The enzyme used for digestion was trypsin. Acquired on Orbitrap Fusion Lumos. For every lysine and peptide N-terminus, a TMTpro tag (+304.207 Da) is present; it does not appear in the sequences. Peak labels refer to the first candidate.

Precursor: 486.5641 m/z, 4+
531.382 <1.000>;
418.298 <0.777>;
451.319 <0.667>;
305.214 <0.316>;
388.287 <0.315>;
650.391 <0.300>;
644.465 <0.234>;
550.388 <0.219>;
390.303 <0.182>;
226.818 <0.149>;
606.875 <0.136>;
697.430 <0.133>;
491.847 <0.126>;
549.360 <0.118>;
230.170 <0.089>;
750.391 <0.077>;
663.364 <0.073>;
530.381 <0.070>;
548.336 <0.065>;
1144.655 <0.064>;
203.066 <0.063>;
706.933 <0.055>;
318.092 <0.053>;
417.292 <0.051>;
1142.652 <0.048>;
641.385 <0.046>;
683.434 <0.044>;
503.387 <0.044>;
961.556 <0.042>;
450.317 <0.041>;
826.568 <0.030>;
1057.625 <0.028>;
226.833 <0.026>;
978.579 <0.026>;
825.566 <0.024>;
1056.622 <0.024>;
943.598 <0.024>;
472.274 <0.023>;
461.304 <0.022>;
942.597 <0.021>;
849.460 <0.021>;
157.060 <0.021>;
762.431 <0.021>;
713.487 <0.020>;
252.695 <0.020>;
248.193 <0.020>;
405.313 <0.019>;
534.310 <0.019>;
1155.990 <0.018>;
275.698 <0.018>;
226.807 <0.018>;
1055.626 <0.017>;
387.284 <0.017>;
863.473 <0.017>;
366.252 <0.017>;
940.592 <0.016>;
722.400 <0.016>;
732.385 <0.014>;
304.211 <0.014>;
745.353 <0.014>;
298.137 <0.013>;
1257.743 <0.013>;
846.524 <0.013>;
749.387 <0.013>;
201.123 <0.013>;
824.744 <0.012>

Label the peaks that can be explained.
201.123 int LS, 203.066 int SD, 275.698 y(2)^2, 305.214 intact tag, 318.092 int SDD, 390.303 a(1), 418.298 b(1), 451.319 y(1), 491.847 y(3)^2, 503.387 a(2), 531.382 b(2), 548.336 int DK, 549.360 y(4)^2, 550.388 y(2), 606.875 y(5)^2, 641.385 y(6)-18^2, 644.465 b(3), 650.391 y(6)^2, 663.364 int DDK, 697.430 b(7)^2, 706.933 y(7)^2, 713.487 b(4)-18, 750.391 int SDDK, 762.431 int DDKV, 846.524 b(5), 961.556 b(6)

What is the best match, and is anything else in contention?
1) IILSDDKVK (99%)

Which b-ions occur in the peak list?
b1, b2, b3, b5, b6 and b7.